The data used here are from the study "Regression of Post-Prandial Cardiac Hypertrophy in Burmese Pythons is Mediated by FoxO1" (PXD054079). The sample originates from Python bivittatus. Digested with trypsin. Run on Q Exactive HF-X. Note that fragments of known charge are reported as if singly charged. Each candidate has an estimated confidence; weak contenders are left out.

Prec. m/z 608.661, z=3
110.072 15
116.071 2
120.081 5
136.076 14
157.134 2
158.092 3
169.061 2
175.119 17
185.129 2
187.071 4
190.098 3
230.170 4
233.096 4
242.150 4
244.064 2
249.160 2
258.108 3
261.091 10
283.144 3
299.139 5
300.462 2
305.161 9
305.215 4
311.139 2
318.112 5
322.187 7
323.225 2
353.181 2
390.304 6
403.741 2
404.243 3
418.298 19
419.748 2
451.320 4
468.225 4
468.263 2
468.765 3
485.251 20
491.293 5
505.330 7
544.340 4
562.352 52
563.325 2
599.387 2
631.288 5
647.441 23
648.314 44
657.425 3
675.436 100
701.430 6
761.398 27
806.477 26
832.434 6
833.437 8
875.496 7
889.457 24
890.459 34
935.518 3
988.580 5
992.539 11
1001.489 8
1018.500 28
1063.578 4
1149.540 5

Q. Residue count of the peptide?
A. A total of 13 residues.

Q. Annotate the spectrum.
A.
| m/z | ion |
|---|---|
| 175.119 | y1 +R |
| 322.187 | y2 +F |
| 485.251 | y3 +Y |
| 648.314 | y4 +Y |
| 761.398 | y5 +L |
| 832.434 | y6 +A |
| 889.457 | y7 +G |
| 1018.500 | y8 +E |
| 1149.540 | y9 +M |
| 418.298 | b1 +[+304.2071]-I |
| 505.330 | b2 +S |
| 562.352 | b3 +G |
| 675.436 | b4 +L |
| 806.477 | b5 +M |
| 935.518 | b6 +E |
| 992.539 | b7 +G |
| 1063.578 | b8 +A |
| 158.092 | y1-NH3 |
| 305.161 | y2-NH3 |
| 468.225 | y3-NH3 |
| 631.288 | y4-NH3 |
| 544.340 | b3-H2O |
| 657.425 | b4-H2O |
| 390.304 | a1 |
| 647.441 | a4 |
| 157.134 | int AL-CO |
| 169.061 | int EG-H2O |
| 185.129 | int AL |
| 187.071 | int EG |
| 233.096 | int ME-CO |
| 242.150 | int GAL |
| 258.108 | int EGA |
| 261.091 | int ME |
| 283.144 | int YF-CO |
| 311.139 | int YF |
| 318.112 | int MEG |
| 120.081 | F immonium |
| 136.076 | Y immonium |
| 305.215 | cleaved tag |

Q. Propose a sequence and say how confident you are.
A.
1. [+304.2071]-ISGLMEGALYYFR (firm)

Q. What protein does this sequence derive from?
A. Titin (TTN, A0A9F5I8Y1), residues 28892 to 28904.

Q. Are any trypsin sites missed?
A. It has none.

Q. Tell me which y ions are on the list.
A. y1, y2, y3, y4, y5, y6, y7, y8 and y9.

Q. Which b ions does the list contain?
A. b1, b2, b3, b4, b5, b6, b7 and b8.